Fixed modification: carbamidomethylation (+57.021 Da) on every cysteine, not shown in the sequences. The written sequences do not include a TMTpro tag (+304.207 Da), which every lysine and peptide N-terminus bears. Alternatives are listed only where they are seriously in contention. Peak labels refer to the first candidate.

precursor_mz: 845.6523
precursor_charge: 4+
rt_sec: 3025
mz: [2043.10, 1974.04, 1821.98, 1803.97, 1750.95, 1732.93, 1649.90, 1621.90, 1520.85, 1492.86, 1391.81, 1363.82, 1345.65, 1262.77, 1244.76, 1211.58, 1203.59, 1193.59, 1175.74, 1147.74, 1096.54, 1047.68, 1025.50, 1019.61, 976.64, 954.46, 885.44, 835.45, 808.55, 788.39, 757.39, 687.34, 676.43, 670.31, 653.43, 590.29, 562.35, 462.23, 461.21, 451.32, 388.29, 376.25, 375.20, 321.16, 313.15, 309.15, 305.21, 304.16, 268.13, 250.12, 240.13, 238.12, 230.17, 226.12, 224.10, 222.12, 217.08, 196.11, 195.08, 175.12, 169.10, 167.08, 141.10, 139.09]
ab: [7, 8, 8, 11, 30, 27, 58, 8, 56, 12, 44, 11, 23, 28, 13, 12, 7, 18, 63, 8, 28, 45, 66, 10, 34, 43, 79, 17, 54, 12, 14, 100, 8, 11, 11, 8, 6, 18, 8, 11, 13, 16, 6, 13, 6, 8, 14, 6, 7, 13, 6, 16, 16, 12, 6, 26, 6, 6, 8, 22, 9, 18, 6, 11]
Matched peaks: 175.12 (y1) | 376.25 (b1) | 562.35 (b3) | 305.21 (tag ion)
Best match: ASVEKGDYY[Phospho]EAHQMY[Phospho]RTLFFR [10%]; alternatively ASVEKGDY[Phospho]YEAHQMY[Phospho]RTLFFR [10%]; alternatively ASVEKGDY[Phospho]Y[Phospho]EAHQMYRTLFFR [10%]; alternatively ASVEKGDYYEAHQMY[Phospho]RT[Phospho]LFFR [5%]
Measured neutral mass: 3378.580 Da

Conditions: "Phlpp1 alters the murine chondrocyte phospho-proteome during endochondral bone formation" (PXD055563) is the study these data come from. Sampled organism(s): Mus musculus. Recorded for this sample: material: chondrocytes; extract: phosphopeptide enriched (Fe-NTA); fraction: 11. Proteins were digested with trypsin. Run on Orbitrap Fusion Lumos.